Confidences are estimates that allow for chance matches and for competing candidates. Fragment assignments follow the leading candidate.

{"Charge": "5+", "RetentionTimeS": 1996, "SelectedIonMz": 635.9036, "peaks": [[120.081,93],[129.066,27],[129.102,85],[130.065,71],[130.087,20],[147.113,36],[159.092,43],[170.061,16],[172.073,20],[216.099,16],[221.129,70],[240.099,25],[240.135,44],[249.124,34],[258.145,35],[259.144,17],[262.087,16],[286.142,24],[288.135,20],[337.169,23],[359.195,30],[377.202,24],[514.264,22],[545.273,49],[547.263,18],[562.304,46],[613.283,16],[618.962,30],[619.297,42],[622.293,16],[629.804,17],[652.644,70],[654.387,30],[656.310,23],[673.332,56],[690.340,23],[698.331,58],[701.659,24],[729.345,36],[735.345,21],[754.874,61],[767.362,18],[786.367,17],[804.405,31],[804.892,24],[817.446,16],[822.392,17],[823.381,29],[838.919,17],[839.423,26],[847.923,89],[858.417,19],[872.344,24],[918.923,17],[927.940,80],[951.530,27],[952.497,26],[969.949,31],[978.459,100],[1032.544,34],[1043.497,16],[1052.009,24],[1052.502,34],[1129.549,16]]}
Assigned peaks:
- 120.081: imm(F)
- 129.102: y1-H2O
- 130.087: y1-NH3
- 147.113: y1
- 159.092: imm(W)
- 172.073: internal GN
- 216.099: internal NT
- 240.135: b2-H2O
- 249.124: y4-NH3²⁺
- 258.145: b2
- 262.087: internal TC[+57.0215]
- 288.135: internal TW
- 337.169: b5²⁺
- 359.195: b3
- 377.202: y3
- 514.264: y4
- 545.273: b4
- 618.962: y15³⁺
- 619.297: y15³⁺ M+1
- 629.804: y10²⁺
- 652.644: y16³⁺
- 656.310: b5-NH3
- 673.332: b5
- 690.340: y5-H2O
- 698.331: y11²⁺
- 701.659: y17³⁺
- 735.345: y18³⁺
- 754.874: y12²⁺
- 804.405: y13²⁺
- 822.392: y6
- 823.381: b21³⁺
- 838.919: y14-H2O²⁺
- 839.423: y14-NH3²⁺
- 847.923: y14²⁺
- 858.417: b7
- 918.923: y15-H2O²⁺
- 927.940: y15²⁺
- 969.949: y16-NH3²⁺
- 978.459: y16²⁺
- 1043.497: b18-H2O²⁺
- 1052.009: y17²⁺
- 1052.502: b18²⁺
- 1129.549: y9
Rank 1: KETWQQGNTFTC[+57.0215]SVLHEGLHNH[+57.0215]HTEK
Conf.: 60%
Competing matches: KETWQQGNTFTC[+57.0215]SVLHEGLHNHH[+57.0215]TEK, probability 5%; KETWQQGNTFTC[+57.0215]SVLHEGLH[+57.0215]NHHTEK, probability 5%
The site of the modification is ambiguous.
Observed mass: 3174.482 Da

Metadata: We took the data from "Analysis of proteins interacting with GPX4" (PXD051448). Sample origin: Homo sapiens. The study identifies proteins that interact with GPX4. A375 and 293T cells were infected with lentivirus encoding Flag-GPX4 or empty vector, and Flag-tagged complexes were enriched with anti-Flag magnetic beads and analysed by LC-MS/MS, with the empty vector as pull-down control in each cell line. The sample: strain: HEK293T; material: cell lysate; genotype: overexpression of Flag-GPX4; extract: anti-Flag immunoprecipitation. Enzyme: trypsin. Spectra were acquired by HCD fragmentation; the instrument was LTQ Orbitrap.